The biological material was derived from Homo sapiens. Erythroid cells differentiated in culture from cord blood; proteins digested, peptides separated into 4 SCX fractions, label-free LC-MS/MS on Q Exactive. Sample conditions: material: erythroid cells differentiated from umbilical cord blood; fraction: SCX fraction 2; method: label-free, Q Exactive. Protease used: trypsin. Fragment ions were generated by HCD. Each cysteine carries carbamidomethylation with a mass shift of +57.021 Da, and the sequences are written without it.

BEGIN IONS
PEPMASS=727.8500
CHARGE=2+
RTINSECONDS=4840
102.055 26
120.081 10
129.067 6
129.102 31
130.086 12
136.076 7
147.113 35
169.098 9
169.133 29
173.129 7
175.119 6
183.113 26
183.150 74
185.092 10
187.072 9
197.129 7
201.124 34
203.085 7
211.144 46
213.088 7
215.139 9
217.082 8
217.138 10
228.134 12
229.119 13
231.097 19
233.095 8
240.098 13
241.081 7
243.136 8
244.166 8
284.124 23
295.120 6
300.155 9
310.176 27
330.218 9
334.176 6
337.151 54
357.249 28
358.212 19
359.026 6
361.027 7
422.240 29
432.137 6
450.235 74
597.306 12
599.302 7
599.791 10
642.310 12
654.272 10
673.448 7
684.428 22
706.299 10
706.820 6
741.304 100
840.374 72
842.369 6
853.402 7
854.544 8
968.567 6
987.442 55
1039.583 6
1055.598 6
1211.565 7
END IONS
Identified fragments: y1 +K at 147.113 | y2 +Y at 310.176 | y6 at 654.272 | y7 +S at 741.304 | y8 +V at 840.374 | y9 +F at 987.442 | y1-18 at 129.102 | y1-17 at 130.086 | b2-18 at 240.098 | b2-17 at 241.081 | b3-18 at 337.151 | b4-18 at 450.235 | b5-18 at 597.306 | a1 at 102.055 | internal-PL-28 at 183.150 | internal-PL at 211.144 | internal-FVS at 334.176 | internal-PLF at 358.212 | immonium F at 120.081 | immonium Y at 136.076
ID: Q(+0.98)QPLFVSGGDDYK, 65% / QQPLFVSGGDDYK at M+1, 25% / QQ(+0.98)PLFVSGGDDYK, 5%
Protein's organism: Homo sapiens; Precursor neutral mass: 1453.685 Da